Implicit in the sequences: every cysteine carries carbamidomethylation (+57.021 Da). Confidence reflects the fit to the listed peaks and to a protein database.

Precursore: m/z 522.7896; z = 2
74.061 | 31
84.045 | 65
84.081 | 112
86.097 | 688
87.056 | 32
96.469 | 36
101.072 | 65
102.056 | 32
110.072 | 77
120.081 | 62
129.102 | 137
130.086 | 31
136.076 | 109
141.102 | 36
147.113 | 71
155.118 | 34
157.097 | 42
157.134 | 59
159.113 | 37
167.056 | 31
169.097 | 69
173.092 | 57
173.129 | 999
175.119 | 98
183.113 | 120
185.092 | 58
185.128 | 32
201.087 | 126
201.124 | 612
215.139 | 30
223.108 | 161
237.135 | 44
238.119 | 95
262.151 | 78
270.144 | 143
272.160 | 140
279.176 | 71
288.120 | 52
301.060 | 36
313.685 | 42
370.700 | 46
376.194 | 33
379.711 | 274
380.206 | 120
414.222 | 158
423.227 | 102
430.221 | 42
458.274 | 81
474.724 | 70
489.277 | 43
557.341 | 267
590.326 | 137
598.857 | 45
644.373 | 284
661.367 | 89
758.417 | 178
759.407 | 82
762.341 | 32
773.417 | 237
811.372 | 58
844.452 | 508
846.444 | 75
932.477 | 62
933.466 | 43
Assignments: 175.119 -> y1+ +R | 262.151 -> y2+ +S | 557.341 -> y5+ +PVV | 279.176 -> y5++ | 644.373 -> y6+ +S | 773.417 -> y7+ +E | 844.452 -> y8+ +A | 201.124 -> b2+ +SL | 272.160 -> b3+ +A | 313.685 -> y6-H2O++ | 414.222 -> y8-NH3++ | 183.113 -> b2-H2O+ | 173.129 -> a2+ | 157.097 -> SP-CO internal | 157.134 -> LA-CO internal | 173.092 -> AE-CO internal | 185.092 -> SP internal | 185.128 -> LA internal | 201.087 -> AE internal | 288.120 -> AES internal | 84.045 -> Imm-E-H2O | 86.097 -> Imm-L/I | 102.056 -> Imm-E
Rank 1: SLAESPVVSR
Confidence: high
Could also be: none close
Modified residues: none
Formula: C44H77N13O16
Precursor error: +3.4 ppm
Share of listed intensity explained: 61%
Cleavages seen: 6 of 9
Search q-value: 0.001
Species: Pristionchus pacificus

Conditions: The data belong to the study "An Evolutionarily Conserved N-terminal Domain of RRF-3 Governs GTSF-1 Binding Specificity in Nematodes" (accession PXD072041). The study's record names Caenorhabditis briggsae and Pristionchus pacificus. Conditions of this sample: material: whole animals (gravid adults); genotype: wild type; treatment: IgG control (rabbit IgG); time: adult; extract: immunoprecipitation. Proteolysis was carried out with trypsin. The instrument was Q Exactive Plus, and the fragmentation method was HCD.